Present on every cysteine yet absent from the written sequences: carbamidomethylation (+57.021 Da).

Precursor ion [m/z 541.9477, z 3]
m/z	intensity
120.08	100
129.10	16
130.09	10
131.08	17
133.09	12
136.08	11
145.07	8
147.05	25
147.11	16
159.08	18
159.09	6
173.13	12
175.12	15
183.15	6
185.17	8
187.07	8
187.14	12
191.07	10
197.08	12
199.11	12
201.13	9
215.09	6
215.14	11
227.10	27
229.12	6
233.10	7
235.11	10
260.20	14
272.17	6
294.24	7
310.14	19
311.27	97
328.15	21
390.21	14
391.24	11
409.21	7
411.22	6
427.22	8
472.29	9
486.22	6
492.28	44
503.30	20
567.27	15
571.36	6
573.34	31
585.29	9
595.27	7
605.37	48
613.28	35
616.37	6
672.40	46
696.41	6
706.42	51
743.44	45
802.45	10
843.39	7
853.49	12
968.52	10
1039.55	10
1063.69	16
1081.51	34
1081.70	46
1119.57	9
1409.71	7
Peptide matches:
1. ASPETVADFTLTMLK [99%]
Mods: none | Molecular formula: C72H118N16O24S | Calculated mass: 1622.8226 Da | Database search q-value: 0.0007 | Order not shown by the fragments: A1-S2, P3-T5
What each peak is: 120.08 is Imm-F, 129.10 is y1-H2O, 130.09 is y1-NH3, 131.08 is a2, 147.11 is y1, 159.08 is b2, 260.20 is y2, 310.14 is PET-H2O internal, 328.15 is PET internal, 391.24 is y3, 427.22 is PETV internal, 486.22 is b5, 492.28 is y4, 567.27 is b6-H2O, 585.29 is b6, 605.37 is y5, 613.28 is PETVAD internal, 706.42 is y6, 853.49 is y7, 968.52 is y8, 1039.55 is y9

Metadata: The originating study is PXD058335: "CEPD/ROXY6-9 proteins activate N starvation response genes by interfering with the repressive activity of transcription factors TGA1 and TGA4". Sample organism: Arabidopsis thaliana. Conditions of this sample: strain: Col-0; material: root; treatment: biotin 150 µM, 1 h; extract: streptavidin pull-down of biotinylated proteins. Digestion: trypsin. The instrument in this experiment was Q Exactive HF. Fragment m/z values are singly charged equivalents where a charge could be assigned, and as recorded otherwise.